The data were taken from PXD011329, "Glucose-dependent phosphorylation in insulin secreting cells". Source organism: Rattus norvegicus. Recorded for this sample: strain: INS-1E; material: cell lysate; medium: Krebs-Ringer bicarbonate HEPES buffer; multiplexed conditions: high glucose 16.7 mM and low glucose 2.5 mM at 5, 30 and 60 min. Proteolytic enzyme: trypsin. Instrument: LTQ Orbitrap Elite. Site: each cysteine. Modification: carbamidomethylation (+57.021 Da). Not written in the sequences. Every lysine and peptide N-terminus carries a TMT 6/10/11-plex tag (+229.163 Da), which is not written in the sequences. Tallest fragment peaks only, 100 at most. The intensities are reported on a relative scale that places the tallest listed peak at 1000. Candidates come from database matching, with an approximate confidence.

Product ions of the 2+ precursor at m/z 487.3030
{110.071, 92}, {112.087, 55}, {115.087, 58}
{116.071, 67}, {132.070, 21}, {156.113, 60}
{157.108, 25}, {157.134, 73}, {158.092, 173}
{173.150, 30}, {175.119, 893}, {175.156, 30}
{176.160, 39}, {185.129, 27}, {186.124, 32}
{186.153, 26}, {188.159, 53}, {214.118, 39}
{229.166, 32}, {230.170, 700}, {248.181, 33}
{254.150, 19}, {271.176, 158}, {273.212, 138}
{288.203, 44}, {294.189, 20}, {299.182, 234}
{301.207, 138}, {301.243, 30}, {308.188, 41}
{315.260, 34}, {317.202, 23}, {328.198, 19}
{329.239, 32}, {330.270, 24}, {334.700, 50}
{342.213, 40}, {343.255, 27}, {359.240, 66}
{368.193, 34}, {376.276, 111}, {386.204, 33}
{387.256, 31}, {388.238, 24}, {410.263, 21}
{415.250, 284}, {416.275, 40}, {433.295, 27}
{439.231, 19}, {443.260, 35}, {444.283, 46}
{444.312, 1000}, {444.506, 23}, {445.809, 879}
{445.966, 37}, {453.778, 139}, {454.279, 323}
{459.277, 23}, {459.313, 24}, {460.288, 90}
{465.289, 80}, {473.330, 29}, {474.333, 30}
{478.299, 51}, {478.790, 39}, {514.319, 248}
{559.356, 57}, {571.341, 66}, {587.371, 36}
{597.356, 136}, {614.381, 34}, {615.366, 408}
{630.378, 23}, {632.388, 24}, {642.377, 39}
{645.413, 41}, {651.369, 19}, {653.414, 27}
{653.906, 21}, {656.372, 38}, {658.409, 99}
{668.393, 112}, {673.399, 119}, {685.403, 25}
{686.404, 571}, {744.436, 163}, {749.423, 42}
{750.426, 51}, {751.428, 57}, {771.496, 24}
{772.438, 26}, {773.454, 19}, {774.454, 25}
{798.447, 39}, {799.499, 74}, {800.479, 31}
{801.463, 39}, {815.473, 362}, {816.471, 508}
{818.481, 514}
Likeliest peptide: ANVTAIR - 0.99
Modified residues: only the fixed ones
Elemental formula: C39[13C]4H77N12[15N]O12
Precursor error: -0.5 ppm
Bond coverage: 6 of 6
Protein: T-complex protein 1 subunit gamma (Cct3, Q6P502)
Order taken from the database: none
Assigned peaks: y1 = 175.119; y2 = 288.203; y3 = 359.240; y4 = 460.288; y5 = 559.356; y6 = 673.399; b1 = 301.207; b2 = 415.250; b3 = 514.319; b4 = 615.366; b5 = 686.404; y1-H2O = 157.108; y1-NH3 = 158.092; y2-NH3 = 271.176; y3-NH3 = 342.213; y4-NH3 = 443.260; y6-NH3 = 656.372; y6-H2O^2 = 328.198; b4-H2O = 597.356; b5-H2O = 668.393; a1 = 273.212; a2 = 387.256; a4 = 587.371; a5 = 658.409; p-H2O^2 = 478.299; p-NH3^2 = 478.790; internal-NVTA = 386.204; immonium R-NH3 = 112.087; whole tag = 230.170